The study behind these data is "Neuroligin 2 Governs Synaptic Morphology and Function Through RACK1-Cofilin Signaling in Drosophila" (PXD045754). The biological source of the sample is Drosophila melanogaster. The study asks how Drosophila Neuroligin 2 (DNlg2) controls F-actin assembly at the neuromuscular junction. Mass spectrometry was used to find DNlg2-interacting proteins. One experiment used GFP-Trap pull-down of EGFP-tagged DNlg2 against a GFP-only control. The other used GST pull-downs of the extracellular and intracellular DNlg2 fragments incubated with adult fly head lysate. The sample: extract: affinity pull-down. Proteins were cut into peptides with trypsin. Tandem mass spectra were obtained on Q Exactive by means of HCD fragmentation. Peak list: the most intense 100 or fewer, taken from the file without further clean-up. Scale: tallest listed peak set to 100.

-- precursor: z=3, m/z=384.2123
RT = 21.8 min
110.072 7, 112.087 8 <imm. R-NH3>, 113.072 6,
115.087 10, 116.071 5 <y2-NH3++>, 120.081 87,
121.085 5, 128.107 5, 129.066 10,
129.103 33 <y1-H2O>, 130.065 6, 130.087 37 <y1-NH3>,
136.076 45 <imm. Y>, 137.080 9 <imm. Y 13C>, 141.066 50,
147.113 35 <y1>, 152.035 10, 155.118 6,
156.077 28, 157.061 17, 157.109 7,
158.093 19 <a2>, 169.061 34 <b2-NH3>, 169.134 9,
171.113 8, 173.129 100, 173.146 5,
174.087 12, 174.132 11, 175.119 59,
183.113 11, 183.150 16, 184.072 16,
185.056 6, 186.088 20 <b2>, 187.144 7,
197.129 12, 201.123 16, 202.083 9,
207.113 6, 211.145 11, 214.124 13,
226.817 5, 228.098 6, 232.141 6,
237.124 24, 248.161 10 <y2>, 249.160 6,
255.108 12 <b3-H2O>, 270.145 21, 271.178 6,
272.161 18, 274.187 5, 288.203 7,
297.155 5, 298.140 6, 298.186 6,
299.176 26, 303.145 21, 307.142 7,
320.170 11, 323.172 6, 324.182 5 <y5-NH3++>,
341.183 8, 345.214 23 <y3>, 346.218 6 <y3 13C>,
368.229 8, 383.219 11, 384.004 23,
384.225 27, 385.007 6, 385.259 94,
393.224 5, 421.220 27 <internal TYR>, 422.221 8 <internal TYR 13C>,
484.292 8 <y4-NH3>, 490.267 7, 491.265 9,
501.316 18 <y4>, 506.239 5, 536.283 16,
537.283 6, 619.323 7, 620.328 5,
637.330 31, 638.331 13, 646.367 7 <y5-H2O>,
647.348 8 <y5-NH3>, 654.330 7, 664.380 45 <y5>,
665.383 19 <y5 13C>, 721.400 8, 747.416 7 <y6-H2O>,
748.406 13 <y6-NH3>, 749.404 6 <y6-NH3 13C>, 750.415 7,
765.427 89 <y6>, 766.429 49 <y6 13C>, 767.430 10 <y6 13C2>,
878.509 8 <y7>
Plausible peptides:
1. ANSLTYRPTK | firm, 99%
Modifications: none
Molecular formula: C50H83N15O16
Mass error: +0.7 ppm
Share of listed intensity explained: 37%
Protein: BcDNA.GH08860 (Tps1, Q9Y119)
Protein positions: 779-788
Protein's organism: Drosophila melanogaster
Stretches of unproven order: A1-N2